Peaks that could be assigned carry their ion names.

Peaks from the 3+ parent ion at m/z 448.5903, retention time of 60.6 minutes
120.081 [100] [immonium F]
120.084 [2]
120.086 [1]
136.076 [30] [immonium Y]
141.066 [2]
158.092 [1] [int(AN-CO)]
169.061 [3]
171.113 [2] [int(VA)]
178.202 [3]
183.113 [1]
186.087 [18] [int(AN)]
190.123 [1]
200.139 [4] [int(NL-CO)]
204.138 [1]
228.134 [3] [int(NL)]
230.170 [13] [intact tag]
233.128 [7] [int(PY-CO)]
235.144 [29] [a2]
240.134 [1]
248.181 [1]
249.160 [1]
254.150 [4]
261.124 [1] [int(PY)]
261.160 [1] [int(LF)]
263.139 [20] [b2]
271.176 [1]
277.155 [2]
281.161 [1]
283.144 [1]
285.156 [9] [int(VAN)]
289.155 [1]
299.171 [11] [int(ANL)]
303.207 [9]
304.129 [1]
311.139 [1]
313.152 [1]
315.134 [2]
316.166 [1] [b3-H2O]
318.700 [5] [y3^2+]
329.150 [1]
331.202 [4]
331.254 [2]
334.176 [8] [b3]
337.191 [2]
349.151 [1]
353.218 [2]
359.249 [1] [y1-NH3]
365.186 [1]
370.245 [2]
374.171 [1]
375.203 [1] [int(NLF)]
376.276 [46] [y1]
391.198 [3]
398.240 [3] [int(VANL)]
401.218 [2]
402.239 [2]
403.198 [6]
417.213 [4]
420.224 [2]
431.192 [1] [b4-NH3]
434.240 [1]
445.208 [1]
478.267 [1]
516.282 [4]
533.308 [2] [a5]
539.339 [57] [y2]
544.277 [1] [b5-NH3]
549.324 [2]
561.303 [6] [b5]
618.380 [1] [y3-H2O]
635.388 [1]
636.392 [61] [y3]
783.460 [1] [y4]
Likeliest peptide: YVANLFPYK(+229.16) [0.99]
Monoisotopic mass: 1342.7488 Da
Intensity explained: 83%
Backbone bonds with an ion: 6 of 8
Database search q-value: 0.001
Protein: Inorganic pyrophosphatase (Ppa1, Q9D819)
Species: Mus musculus
Residues the ladder does not order: Y1-V2, N4-L5

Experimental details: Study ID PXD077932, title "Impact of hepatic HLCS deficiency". The sample originates from Mus musculus. Conditions of this sample: run type: fraction series; material: liver; genotype: Hlcs floxed; time: 24 h fasted; tmt mix: eGFP-injected control and iCre-injected Hlcs liver knockout; fraction: 10. The protein sample was treated with trypsin for digestion. Spectra were acquired by HCD fragmentation; the instrument was Orbitrap Fusion Lumos.